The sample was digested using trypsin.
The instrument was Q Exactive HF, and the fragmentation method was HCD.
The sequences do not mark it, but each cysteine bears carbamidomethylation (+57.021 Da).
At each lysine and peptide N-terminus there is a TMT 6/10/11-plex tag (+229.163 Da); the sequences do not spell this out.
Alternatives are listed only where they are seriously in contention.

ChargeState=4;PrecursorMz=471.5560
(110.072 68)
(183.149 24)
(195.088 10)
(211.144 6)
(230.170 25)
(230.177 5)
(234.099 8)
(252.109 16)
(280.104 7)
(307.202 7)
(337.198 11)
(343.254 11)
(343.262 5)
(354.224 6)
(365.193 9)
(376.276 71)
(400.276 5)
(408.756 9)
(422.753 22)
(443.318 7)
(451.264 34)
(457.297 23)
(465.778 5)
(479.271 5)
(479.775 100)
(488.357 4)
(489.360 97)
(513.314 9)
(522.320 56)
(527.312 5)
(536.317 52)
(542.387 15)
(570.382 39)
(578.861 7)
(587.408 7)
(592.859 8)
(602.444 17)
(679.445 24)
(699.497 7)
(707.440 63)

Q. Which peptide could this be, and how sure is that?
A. {"GIGIHHGGLLPILK": "99%"}

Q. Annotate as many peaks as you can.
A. 376.276 is y1, 489.360 is y2, 602.444 is y3, 699.497 is y4, 400.276 is b2, 457.297 is b3, 570.382 is b4, 707.440 is b5, 354.224 is b5(2+), 422.753 is b6(2+), 451.264 is b7(2+), 479.775 is b8(2+), 536.317 is b9(2+), 592.859 is b10(2+), 527.312 is b9-H2O(2+), 542.387 is a4, 679.445 is a5, 183.149 is internal LP-CO, 195.088 is internal HG, 211.144 is internal LP, 252.109 is internal HGG, 365.193 is internal HGGL, 110.072 is immonium H, 230.170 is cleaved tag

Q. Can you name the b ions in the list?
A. b2, b3, b4, b5, b6, b7, b8, b9 and b10.

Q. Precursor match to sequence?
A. Calculated m/z 471.5553 implies an error of +1.4 ppm.

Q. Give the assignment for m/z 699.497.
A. The peak at m/z 699.497 is assigned to y4, which represents the last 4 residues (PILK), charge 1+.

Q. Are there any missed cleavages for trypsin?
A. No site was missed.